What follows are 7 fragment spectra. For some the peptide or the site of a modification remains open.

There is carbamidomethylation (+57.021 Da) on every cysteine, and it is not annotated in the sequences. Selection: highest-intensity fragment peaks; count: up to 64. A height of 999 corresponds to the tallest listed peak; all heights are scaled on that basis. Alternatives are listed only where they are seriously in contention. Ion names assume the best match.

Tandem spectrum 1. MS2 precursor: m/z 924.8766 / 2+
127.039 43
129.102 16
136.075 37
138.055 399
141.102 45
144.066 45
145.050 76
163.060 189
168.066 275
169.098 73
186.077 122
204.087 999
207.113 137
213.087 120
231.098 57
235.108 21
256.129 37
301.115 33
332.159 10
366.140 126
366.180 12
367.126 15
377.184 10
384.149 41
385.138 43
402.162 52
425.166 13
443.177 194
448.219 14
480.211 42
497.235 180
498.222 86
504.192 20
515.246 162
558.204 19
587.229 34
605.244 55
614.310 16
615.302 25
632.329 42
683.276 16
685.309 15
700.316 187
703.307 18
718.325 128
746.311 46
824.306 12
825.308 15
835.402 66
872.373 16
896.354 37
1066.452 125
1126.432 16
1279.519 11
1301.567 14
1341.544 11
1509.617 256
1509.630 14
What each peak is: -
Top candidate: unidentified

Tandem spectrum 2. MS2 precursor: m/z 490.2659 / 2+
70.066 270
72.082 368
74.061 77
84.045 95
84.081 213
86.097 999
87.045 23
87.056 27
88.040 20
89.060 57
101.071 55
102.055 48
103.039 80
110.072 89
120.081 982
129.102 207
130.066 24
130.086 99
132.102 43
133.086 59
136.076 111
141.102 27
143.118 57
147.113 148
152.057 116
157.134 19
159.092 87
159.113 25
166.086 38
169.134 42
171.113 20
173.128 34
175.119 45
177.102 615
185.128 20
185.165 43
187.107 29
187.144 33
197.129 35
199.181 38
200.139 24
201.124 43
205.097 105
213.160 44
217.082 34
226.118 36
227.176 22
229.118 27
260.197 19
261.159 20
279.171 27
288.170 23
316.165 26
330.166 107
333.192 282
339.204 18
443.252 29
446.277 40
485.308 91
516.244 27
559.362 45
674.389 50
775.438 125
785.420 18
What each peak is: 147.113: y1; 333.192: y2; 446.277: y3; 559.362: y4; 674.389: y5; 775.438: y6; 205.097: b2; 129.102: y1-H2O; 130.086: y1-NH3; 316.165: y2-NH3; 516.244: b5-H2O; 177.102: a2; 199.181: int. LI-CO; 201.124: int. DL-CO; 217.082: int. TD; 227.176: int. LI; 229.118: int. DL; 330.166: int. TDL; 443.252: int. TDLI; 74.061: imm T; 84.081: imm K-NH3; 86.097: imm L/I; 88.040: imm D; 120.081: imm F; 159.092: imm W
Top candidate: GFTDLIWK [fairly confident, 95%]
Calculated mass: 978.5175 Da

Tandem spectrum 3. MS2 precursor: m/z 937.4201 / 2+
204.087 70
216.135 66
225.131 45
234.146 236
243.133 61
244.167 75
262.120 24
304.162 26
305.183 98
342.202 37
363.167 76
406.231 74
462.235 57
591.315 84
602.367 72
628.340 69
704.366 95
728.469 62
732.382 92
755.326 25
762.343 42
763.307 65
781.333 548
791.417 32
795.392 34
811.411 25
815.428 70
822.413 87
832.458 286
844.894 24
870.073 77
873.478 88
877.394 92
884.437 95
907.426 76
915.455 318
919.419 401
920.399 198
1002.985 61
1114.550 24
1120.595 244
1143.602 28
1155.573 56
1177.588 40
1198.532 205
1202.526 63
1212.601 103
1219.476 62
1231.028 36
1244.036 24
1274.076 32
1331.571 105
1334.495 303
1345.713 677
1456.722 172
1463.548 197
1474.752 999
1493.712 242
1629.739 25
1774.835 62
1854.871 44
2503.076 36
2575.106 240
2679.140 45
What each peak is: -
Top candidate: none found

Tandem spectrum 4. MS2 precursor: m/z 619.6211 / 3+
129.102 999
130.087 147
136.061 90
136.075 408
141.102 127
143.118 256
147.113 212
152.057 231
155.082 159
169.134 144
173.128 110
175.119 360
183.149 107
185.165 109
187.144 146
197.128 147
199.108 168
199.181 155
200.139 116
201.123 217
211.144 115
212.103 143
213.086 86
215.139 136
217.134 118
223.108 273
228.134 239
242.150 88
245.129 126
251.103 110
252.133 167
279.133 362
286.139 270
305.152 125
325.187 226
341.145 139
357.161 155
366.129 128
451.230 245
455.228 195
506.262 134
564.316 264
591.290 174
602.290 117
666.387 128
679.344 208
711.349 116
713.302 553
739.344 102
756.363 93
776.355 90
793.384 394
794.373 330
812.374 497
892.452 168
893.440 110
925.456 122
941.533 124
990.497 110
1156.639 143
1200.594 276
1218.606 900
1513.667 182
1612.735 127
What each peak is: 147.113: y1; 199.108: y3++; 776.355: y14++; 129.102: y1-H2O; 130.087: y1-NH3; 357.161: y7-H2O++; 136.075: imm Y
Top candidate: AAYYENPGLFGGYGYSK [doubtful, 25%] or QSEVTQFSDSQWSQAK selected as M+1 [doubtful, 10%] or something else [leaning, 65%]

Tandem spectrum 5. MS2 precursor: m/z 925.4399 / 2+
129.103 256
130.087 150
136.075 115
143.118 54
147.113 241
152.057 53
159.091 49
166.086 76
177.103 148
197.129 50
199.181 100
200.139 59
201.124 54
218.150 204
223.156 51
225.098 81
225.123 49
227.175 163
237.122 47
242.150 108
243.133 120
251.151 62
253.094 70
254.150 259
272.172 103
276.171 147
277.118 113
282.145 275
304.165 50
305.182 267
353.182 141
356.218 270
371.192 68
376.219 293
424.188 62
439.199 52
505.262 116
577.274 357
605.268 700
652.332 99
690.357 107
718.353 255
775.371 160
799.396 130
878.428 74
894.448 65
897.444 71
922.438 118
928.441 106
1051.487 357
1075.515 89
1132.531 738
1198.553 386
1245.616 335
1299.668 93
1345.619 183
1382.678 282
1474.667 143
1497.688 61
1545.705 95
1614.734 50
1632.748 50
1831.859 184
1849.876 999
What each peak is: 922.438: y8; 1051.487: y9; 1198.553: y10; 282.145: b3; 652.332: b5; 799.396: b6; 928.441: b7; 254.150: a3; 1849.876: precursor
Top candidate: SPPQK(+114.04)FEIGTM(+15.99)EEAR [doubtful, 35%] or something else [leaning, 65%]

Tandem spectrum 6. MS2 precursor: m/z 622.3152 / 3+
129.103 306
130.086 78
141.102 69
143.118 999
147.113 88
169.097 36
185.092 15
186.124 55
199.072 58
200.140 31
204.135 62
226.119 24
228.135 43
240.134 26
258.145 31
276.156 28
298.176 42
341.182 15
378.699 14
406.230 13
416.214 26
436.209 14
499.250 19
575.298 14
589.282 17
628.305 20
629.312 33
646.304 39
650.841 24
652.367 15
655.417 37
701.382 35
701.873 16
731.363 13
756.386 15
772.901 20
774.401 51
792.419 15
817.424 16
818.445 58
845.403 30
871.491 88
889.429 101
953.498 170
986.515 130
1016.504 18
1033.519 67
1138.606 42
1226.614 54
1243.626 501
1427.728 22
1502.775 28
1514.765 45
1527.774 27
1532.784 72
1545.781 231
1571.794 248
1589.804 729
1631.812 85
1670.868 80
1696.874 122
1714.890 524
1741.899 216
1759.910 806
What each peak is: -
Top candidate: no peptide assigned

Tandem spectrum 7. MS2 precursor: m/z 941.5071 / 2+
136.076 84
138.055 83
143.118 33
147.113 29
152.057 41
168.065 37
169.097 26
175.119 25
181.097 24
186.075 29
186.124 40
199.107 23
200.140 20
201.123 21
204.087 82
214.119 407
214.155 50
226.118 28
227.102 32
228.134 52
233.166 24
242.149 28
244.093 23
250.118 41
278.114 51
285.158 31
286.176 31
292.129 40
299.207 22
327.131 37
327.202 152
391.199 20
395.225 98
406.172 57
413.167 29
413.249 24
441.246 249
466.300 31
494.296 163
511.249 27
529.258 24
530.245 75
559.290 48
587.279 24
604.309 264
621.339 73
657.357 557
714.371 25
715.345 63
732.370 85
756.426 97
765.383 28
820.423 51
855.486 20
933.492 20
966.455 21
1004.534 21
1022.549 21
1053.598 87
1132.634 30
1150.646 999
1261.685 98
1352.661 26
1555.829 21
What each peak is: -
Top candidate: no reliable match

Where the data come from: Sample origin: Mus musculus. Digestion enzyme: trypsin. Measured on timsTOF. Fragment m/z values are singly charged equivalents where a charge could be assigned, and as recorded otherwise.